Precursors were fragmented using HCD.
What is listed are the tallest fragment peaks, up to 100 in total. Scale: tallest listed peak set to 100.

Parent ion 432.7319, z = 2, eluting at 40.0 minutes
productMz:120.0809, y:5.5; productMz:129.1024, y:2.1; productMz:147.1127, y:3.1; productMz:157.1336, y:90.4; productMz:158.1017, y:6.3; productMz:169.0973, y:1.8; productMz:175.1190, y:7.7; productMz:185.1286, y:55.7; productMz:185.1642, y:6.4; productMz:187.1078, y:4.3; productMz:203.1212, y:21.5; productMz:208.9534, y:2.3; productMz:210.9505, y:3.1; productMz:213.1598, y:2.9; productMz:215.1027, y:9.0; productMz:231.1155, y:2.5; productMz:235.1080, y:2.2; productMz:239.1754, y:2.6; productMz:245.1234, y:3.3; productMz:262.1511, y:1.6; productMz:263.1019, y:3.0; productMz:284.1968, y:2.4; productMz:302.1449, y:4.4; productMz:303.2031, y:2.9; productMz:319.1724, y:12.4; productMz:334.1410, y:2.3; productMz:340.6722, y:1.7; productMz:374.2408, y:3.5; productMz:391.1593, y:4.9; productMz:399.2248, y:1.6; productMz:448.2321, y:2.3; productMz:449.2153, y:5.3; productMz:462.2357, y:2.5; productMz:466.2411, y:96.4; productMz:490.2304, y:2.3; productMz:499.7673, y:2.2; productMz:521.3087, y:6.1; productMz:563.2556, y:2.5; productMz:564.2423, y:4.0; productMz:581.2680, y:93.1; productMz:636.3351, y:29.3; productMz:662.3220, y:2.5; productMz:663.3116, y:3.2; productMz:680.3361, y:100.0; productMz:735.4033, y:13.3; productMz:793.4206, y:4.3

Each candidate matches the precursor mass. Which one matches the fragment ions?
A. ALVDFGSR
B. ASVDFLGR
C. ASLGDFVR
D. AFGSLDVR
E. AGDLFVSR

Result: A, ALVDFGSR. The number of matched b and y ions is 11 for A, 2 for B, 2 for C, 2 for D and 3 for E.

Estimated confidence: 0.99
Matched peaks:
immonium F 120.0809
a2 157.1336
y1 175.1190
b2 185.1286
LV-28 internal 185.1642
VD-28 internal 187.1078
LV internal 213.1598
VD internal 215.1027
DF-28 internal 235.1080
y2-17 245.1234
y2 262.1511
DF internal 263.1019
b3 284.1968
y3-17 302.1449
y3 319.1724
y6^2 340.6722
b4 399.2248
y4-18 448.2321
y4-17 449.2153
y4 466.2411
y5-18 563.2556
y5-17 564.2423
y5 581.2680
y6-18 662.3220
y6-17 663.3116
y6 680.3361
y7 793.4206